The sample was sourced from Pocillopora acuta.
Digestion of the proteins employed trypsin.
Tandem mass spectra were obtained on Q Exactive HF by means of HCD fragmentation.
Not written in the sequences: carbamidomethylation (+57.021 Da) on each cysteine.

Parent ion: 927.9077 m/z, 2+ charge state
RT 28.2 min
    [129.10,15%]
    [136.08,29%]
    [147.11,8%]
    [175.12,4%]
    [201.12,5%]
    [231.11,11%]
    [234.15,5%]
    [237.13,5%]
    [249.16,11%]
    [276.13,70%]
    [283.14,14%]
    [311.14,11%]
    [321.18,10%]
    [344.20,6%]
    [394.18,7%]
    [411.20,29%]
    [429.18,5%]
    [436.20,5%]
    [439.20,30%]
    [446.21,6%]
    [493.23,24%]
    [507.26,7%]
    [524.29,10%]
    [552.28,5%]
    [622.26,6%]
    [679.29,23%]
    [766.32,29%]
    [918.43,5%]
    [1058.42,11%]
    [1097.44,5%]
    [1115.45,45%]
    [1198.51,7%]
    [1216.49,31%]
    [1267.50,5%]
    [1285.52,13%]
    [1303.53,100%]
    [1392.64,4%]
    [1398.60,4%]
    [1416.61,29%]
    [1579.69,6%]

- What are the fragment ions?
  y1 147.11, y2 234.15, y3 321.18, y4 436.20, y5 493.23, y6 622.26, y7 679.29, y8 766.32, y10 1058.42, y11 1115.45, y12 1216.49, y13 1303.53, y14 1416.61, y15 1579.69, b3 276.13, b4 439.20, b5 552.28, y1-18 129.10, y11-18 1097.44, y13-18 1285.52, y14-18 1398.60, a4 411.20, a5 524.29, int IS 201.12, int FY-28 283.14, int FY 311.14, imm(Y) 136.08

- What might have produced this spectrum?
  GAFYISTGEYSGEGDSSK
Match probability: 99%
Lower-ranked matches: none found